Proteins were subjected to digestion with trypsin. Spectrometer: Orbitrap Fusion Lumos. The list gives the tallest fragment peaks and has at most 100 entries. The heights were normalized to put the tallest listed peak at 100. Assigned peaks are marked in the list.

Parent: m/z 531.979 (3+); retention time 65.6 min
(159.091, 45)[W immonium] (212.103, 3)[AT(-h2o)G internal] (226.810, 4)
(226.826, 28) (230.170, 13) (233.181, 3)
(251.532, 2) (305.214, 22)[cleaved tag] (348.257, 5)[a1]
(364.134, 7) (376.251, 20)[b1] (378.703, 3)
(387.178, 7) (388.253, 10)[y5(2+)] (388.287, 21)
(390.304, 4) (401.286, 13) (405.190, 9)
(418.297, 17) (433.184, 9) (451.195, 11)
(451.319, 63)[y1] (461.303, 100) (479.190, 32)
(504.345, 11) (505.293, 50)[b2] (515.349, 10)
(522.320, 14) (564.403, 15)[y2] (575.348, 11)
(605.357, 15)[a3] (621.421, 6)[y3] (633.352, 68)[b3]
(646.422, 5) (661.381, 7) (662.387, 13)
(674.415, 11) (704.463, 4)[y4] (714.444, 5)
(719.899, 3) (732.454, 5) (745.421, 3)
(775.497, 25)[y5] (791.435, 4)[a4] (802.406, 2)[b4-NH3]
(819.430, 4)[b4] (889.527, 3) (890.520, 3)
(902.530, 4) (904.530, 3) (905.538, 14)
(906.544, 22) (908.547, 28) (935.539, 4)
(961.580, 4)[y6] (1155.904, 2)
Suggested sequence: (tmtpro)-AEQWAT(-h2o)GLK(tmtpro)
Est. probability: 0.90
PTMs: a TMTpro tag on the N-terminus, dehydration on T6 and a TMTpro tag on K9 | Elemental formula: C61[13C]14H118N14[15N]4O19 | Explained intensity: 44% | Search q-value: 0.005 | Stretches of unproven order: none